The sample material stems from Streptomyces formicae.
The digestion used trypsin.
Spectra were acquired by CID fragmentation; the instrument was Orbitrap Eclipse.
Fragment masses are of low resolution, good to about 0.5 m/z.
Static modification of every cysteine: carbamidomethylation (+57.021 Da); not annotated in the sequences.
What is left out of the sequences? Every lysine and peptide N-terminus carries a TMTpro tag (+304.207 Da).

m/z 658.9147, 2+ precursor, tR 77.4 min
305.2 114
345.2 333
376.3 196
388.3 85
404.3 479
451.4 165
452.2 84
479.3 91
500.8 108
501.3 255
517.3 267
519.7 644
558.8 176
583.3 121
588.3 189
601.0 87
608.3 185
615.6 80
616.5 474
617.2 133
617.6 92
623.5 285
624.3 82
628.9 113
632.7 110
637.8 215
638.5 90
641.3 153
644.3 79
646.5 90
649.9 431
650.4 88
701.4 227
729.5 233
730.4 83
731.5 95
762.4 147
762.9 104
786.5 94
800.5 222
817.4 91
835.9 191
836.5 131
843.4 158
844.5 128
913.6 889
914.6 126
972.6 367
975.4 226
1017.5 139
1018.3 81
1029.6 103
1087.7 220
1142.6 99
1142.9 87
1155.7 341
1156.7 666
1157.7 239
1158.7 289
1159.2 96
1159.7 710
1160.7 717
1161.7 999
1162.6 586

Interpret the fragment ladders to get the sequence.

The precursor at m/z 658.9147 with charge 2+ has a neutral mass of 1315.815 Da.

y series | from C-terminus | start H2O + H+ (19.018):
y(n) 345.2: +326.2 = perhaps Y + Y
y(n) 588.3: +243.1 = a gap, perhaps D + Q, or E + N, or G + W, or R + S
y(n) 701.4: +113.1 = L/I
y(n) 800.5: +99.1 = V
y(n) 913.6: +113.1 = L/I
Step from the last y ion to MH+: 403.2 = V with the terminal +304.21

Take a proton (1.007) as the start and read the b series from the N-terminus:
b1 404.3: +403.3 = V with the terminal +304.21
b2 517.3: +113.0 = L/I
b3 616.5: +99.2 = V
b4 729.5: +113.0 = L/I
b5 786.5: +57.0 = G
b(n) 972.6: +186.1 = a gap, perhaps W, or A + D, or E + G, or S + V
b(n) 1029.6: +57.0 = G
MH+ - H2O - last b ion: 269.2 = a gap, perhaps L/I + R

So far the sequence reads VLVLG[gap 186.1]G[gap 269.2], with masses in place of the unread parts. Leu and Ile weigh the same, so both are written L.

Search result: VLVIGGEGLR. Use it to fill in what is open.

GE accounts for the 186.1 gap (calc. 186.064).
LR accounts for the 269.2 gap (calc. 269.185).
Total: 1315.815 Da calculated, 1315.815 Da from the precursor.

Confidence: near certain, 99%
Matched peaks: 913.6 y9, 404.3 b1, 616.5 b3, 649.9 parent-H2O^2+, 972.6 b7, 345.2 y3, 517.3 b2, 729.5 b4, 701.4 y7, 800.5 y8, 376.3 a1, 588.3 y6, 914.6 y9 13C, 1029.6 b8, 786.5 b5, 730.4 b4 13C